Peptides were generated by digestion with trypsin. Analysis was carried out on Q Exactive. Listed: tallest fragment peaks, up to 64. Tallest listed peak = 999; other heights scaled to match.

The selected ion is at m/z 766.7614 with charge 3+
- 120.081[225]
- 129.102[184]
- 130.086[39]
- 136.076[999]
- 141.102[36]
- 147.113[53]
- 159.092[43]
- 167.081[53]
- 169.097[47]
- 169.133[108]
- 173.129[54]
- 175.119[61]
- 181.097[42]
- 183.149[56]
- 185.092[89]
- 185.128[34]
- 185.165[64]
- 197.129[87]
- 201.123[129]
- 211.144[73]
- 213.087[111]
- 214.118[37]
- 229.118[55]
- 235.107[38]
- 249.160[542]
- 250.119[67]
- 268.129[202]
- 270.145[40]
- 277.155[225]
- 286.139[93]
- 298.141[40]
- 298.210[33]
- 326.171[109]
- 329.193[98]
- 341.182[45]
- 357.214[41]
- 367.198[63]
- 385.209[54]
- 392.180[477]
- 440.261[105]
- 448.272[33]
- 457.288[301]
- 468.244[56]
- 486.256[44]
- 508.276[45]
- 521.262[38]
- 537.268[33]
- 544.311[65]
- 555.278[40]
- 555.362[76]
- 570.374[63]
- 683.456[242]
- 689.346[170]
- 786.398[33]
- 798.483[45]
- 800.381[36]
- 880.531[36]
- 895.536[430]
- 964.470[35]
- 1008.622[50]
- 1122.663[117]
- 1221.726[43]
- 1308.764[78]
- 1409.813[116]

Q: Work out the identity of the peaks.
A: y1 +K = 147.113, y4 +PGR = 457.288, y5 +L = 570.374, y6 +L = 683.456, y7 +D = 798.483, y8 +P = 895.536, y8²⁺ = 448.272, y9 +I = 1008.622, y10 +N = 1122.663, y11 +V = 1221.726, y12 +S = 1308.764, y13 +T = 1409.813, b2 +YL = 277.155, b3 +D = 392.180, b6 +LPS = 689.346, y1-H2O = 129.102, y1-NH3 = 130.086, y4-NH3 = 440.261, a2 = 249.160, internal PS-H2O = 167.081, internal TV-CO = 173.129, internal LP-CO = 183.149, internal PS = 185.092, internal TV = 201.123, internal LP = 211.144, internal PD = 213.087, internal VN = 214.118, internal LD = 229.118, internal PST-H2O = 268.129, internal PST = 286.139, internal DLP = 326.171, internal PSTV = 385.209, internal PSTVT = 486.256, immonium Y = 136.076

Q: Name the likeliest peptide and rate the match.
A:
* YLDLPSTVTSVNIPDLLPGRK [99%]

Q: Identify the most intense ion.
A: At m/z 136.076: immonium Y, corresponding to the immonium ion of tyrosine.